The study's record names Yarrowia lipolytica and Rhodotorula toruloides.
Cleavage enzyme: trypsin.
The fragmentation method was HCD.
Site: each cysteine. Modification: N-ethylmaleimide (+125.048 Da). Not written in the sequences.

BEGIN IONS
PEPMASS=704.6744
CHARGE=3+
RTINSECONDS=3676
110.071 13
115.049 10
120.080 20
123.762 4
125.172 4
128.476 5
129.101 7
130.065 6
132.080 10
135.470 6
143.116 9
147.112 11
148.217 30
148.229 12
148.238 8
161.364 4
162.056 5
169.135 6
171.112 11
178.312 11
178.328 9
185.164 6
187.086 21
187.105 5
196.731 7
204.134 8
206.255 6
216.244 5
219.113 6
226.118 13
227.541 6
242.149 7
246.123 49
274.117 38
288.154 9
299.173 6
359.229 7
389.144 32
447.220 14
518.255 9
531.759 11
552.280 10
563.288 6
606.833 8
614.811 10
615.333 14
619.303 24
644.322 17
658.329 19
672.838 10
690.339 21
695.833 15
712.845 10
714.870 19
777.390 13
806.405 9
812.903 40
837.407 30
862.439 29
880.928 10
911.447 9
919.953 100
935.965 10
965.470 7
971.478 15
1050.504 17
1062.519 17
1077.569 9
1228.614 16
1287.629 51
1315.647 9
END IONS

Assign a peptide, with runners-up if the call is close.
SWDVSLHPGAPQFATAGGEGK
Estimated probability: 99%

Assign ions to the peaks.
imm(H) 110.071, internal GG 115.049, imm(F) 120.080, y1-H2O 129.101, y1 147.112, y2-NH3 187.105, y2 204.134, internal FA 219.113, internal PQ 226.118, a2 246.123, b2 274.117, b3 389.144, y5 447.220, y6 518.255, y11++ 531.759, y7 619.303, y14++ 644.322, y8 690.339, y15++ 712.845, y17++ 812.903, y9 837.407, y18++ 862.439, y19-NH3++ 911.447, y19++ 919.953, y10 965.470, b10 1050.504, y11 1062.519, y14 1287.629

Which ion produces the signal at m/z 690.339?
m/z 690.339 = y8; the last 8 residues (ATAGGEGK), charge 1+.

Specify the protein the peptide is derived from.
WD40-repeat-containing domain protein (AAT19DRAFT_8533, A0A2T0AHJ8, Rhodotorula toruloides), residues 132 to 152 (other genes whose proteins hold it: 2).

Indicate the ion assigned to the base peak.
The signal at m/z 919.953 corresponds to y19++, namely the last 19 residues (DVSLHPGAPQFATAGGEGK), charge 2+.

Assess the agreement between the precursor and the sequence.
The expected m/z is 704.6763, making the error -2.8 ppm.